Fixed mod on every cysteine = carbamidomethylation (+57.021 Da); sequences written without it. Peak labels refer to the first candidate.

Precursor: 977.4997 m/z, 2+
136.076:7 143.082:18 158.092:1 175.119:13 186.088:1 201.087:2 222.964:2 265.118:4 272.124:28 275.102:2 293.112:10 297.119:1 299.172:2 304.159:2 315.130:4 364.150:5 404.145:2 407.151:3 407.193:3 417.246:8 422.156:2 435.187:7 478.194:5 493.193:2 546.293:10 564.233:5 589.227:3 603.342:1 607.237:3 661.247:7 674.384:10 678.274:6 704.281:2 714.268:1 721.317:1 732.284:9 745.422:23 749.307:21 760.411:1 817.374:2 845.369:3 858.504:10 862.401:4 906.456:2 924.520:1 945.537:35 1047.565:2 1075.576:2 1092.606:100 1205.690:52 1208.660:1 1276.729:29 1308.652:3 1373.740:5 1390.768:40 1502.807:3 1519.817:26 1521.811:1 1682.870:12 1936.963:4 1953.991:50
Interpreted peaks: immonium Y 136.076, b2 143.082, y1-NH3 158.092, y1 175.119, NA internal 186.088, AE internal 201.087, EY-CO internal 265.118, b3 272.124, EY-H2O internal 275.102, EY internal 293.112, ENA-H2O internal 297.119, NAI internal 299.172, y2 304.159, ENA internal 315.130, AEY internal 364.150, EYE-H2O internal 404.145, a4 407.193, y3 417.246, EYE internal 422.156, b4 435.187, YENA internal 478.194, AEYE internal 493.193, y4 546.293, b5 564.233, y10++ 603.342, b6-NH3 661.247, y5 674.384, b6 678.274, a7 721.317, b7-NH3 732.284, y6 745.422, b7 749.307, y13++ 760.411, b8-NH3 845.369, y7 858.504, b8 862.401, y15++ 906.456, y8 945.537, y9-NH3 1075.576, y9 1092.606, y10 1205.690, y11 1276.729, y12-NH3 1373.740, y12 1390.768, y13 1519.817, y14 1682.870, parent 1953.991
Best hit: AAEYENAIFSLAKELER
Reliability: 99%
Modifications: none
Chemical formula: C87H136N22O29
Precursor mass error: +0.3 ppm
Explained intensity: 95%
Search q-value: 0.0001
Protein: A-type ATP synthase subunit D (atpD, A0A060HTX6)
Protein's organism: Nitrososphaera viennensis
Stretches of unproven order: none

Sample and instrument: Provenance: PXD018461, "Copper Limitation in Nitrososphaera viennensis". The sample originates from Nitrososphaera viennensis EN76. Sample details: strain: EN76; material: cells; treatment: copper limitation (TETA chelator); time: 13 days; extract: TRIzol protein extract. Enzyme: trypsin. Instrument for these spectra: Q Exactive Plus. Charge deconvolution was applied to those fragments whose charge was readable.